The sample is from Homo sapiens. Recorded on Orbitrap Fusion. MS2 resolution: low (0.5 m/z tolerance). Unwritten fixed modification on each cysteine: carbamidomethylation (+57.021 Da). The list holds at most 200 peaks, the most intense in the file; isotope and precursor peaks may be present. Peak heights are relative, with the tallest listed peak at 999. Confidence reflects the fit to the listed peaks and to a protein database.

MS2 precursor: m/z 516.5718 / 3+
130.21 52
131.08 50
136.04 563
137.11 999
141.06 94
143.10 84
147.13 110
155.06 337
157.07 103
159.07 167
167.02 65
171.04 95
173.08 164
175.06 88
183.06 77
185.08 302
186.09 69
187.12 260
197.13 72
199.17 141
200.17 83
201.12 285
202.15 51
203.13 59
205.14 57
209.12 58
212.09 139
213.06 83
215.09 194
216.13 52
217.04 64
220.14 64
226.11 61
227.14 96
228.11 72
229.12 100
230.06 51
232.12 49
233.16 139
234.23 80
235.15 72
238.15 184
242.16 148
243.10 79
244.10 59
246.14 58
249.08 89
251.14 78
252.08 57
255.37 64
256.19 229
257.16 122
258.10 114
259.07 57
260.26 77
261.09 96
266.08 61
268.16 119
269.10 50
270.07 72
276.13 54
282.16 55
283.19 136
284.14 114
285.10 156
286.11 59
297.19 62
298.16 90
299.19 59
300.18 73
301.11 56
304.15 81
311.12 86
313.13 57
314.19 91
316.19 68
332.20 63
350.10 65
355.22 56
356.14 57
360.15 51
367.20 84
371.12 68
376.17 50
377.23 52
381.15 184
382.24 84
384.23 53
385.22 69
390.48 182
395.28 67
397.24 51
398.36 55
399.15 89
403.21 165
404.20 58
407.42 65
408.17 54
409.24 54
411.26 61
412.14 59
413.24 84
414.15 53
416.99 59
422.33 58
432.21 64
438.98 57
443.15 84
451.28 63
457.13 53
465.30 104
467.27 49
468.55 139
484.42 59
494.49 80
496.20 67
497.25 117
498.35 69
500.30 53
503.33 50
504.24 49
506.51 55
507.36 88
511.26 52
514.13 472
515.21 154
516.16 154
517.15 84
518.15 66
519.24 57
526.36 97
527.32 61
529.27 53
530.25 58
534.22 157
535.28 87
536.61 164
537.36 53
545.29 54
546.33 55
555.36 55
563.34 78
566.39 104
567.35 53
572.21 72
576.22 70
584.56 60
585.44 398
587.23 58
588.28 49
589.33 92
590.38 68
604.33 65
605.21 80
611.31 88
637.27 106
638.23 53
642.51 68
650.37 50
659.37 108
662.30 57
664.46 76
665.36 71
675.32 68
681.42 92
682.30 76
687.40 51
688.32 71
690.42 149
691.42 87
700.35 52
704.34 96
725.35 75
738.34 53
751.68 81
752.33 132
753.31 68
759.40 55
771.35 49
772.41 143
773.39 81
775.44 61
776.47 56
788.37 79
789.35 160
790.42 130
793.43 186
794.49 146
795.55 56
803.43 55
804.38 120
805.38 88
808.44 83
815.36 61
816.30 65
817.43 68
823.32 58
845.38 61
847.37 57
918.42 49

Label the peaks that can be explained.
155.06 y1 +K(+8); 256.19 y2 +T; 403.21 y3 +F; 637.27 y5 +AY; 752.33 y6 +D; 285.10 b2 +HF; 143.10 b2++; 399.15 b3 +N; 514.13 b4 +D; 611.31 b5 +P; 725.35 b6 +N; 137.11 y1-H2O; 238.15 y2-H2O; 381.15 b3-H2O; 566.39 y4 or y10-H2O++; 136.04 imm Y; 404.20 y3 M+1; 515.21 b4 M+1; 638.23 y5 M+1; 753.31 y6 M+1

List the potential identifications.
{"HFNDPNADAYFTK(+8)": "99%"}

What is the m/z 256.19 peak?
mz=256.19; ion=y2; description=the last 2 residues (TK), charge 1+